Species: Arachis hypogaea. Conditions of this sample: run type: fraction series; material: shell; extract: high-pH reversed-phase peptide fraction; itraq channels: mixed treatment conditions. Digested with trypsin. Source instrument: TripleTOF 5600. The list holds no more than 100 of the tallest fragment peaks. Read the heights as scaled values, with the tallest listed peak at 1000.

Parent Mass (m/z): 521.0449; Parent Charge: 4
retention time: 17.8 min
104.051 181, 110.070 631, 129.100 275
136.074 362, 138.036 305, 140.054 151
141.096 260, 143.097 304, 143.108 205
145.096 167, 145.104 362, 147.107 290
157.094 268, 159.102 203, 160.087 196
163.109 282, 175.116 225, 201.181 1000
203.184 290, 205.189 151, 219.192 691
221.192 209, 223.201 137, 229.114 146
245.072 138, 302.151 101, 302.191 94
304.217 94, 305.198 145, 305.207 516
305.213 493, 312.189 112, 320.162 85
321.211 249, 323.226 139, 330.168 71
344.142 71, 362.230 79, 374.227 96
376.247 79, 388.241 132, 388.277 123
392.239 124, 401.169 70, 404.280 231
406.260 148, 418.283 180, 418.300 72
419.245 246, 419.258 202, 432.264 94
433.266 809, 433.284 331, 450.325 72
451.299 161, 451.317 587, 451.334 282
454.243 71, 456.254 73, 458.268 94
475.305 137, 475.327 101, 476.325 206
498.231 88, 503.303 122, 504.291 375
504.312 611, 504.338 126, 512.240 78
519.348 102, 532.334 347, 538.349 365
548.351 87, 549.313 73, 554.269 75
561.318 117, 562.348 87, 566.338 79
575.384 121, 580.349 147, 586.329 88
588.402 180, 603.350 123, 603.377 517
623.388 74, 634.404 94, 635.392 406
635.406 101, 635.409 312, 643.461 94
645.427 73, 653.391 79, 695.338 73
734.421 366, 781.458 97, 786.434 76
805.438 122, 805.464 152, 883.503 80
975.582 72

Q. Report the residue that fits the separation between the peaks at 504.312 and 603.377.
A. Gap 99.065: valine (V), residue mass 99.068.

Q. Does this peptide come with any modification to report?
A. Yes. Reportable: an iTRAQ 8-plex tag on the N-terminus and an iTRAQ 8-plex tag on K14.

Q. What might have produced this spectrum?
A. [iTRAQ8plex]-QAVMAIGVDEQPSK[iTRAQ8plex]
Confidence in the match: very strong, 99%
Also possible: n/a

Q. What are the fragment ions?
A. Imm-M at 104.051, whole tag at 305.213, b1 at 433.266, y1 at 451.317, b2 at 504.312, y2 at 538.349, a3 at 575.384, b3 at 603.377, y3 at 635.406, b4 at 734.421, b5 at 805.464

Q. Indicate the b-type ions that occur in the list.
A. b1, b2, b3, b4 and b5.